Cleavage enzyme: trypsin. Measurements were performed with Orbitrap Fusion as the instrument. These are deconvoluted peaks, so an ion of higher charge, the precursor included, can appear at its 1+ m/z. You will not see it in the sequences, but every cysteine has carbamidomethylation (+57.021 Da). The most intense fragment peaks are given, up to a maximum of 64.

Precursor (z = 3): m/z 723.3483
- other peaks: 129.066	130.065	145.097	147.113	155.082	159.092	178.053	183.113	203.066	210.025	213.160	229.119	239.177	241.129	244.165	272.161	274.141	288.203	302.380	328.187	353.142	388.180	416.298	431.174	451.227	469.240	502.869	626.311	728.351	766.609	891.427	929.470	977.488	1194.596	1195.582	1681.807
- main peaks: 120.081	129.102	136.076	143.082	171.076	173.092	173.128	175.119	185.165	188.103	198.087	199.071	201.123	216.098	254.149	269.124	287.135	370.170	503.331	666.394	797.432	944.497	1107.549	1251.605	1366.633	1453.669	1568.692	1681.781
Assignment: NTATVLDSDGSYFMYSKLR
Conf.: 0.99
PTMs: none; Formula: C95H146N24O32S; Error: -1.2 ppm; Share of listed intensity explained: 83%; Bonds covered: 17 of 18; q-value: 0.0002; Stretches of unproven order: N1-T2
Ions assigned:
ion	m/z
b2+	216.098
y7+	944.497
a2+	188.103
y6+	797.432
y14+	1681.781
b4-H2O+	370.170
internal TV-CO	173.128
y5+	666.394
immonium Y	136.076
internal TV	201.123
y13+	1568.692
y12+	1453.669
y4+	503.331
immonium F	120.081
y10+	1251.605
y8+	1107.549
y1+	175.119
internal ATV-H2O	254.149
b2-H2O+	198.087
b3-H2O+	269.124
internal TA	173.092
y11+	1366.633
b3+	287.135
b2-NH3+	199.071
internal VL-CO	185.165
y10++	626.311
y2+	288.203
internal LD	229.119
internal VLD	328.187
b5-H2O+	469.240
internal TA-CO	145.097
b4+	388.180
internal DS	203.066
y3+	416.298
internal TV-H2O	183.113
internal VL	213.160
y9+	1194.596
internal ATV	272.161
internal TA-H2O	155.082
internal LDSD	431.174
internal TAT	274.141